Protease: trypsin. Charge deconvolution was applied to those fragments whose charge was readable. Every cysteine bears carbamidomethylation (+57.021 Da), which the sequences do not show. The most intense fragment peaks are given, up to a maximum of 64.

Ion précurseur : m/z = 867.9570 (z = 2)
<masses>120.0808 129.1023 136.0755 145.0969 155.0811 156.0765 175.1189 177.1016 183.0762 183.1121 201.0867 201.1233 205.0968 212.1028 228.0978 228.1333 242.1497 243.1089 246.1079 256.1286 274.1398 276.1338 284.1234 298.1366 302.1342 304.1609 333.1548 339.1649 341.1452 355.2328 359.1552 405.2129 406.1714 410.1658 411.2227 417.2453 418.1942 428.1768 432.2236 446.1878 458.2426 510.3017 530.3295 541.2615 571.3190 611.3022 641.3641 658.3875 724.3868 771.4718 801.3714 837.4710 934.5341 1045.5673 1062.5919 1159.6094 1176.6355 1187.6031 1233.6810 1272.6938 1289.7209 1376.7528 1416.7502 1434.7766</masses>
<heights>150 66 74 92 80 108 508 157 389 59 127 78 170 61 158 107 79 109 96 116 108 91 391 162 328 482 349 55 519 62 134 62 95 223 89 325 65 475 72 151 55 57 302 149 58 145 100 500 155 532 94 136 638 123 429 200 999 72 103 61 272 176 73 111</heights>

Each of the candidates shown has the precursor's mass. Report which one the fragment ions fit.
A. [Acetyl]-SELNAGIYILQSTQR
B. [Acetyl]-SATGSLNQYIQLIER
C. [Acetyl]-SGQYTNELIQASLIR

It's B: [Acetyl]-SATGSLNQYIQLIER. The b and y ion matches total 1 for A, 16 for B and 1 for C.

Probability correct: 99%
Assignments: 1176.6355 is y9; 934.5341 is y7; 771.4718 is y6; 341.1452 is b4-18; 175.1189 is y1; 658.3875 is y5; 304.1609 is y2; 428.1768 is b5-18; 1062.5919 is y8; 284.1234 is b3-18; 183.0762 is b2-18; 302.1342 is b3; 417.2453 is y3; 530.3295 is y4; 1289.7209 is y10; 1159.6094 is y9-17; 1376.7528 is y11; 228.0978 is int. TGS-18; 446.1878 is b5; 541.2615 is b6-18; 359.1552 is b4; 201.0867 is b2; 1045.5673 is y8-17; 243.1089 is int. NQ; 274.1398 is a3; 228.1333 is int. LN; 641.3641 is y5-17; 246.1079 is int. TGS; 406.1714 is int. NQY; 801.3714 is b8; 242.1497 is int. IQ; 201.1233 is int. SL; 136.0755 is Imm-Y; 1416.7502 is y12-17; 418.1942 is a5; 355.2328 is int. IQL; 405.2129 is int. QYI; 1272.6938 is y10-17; 183.1121 is int. SL-18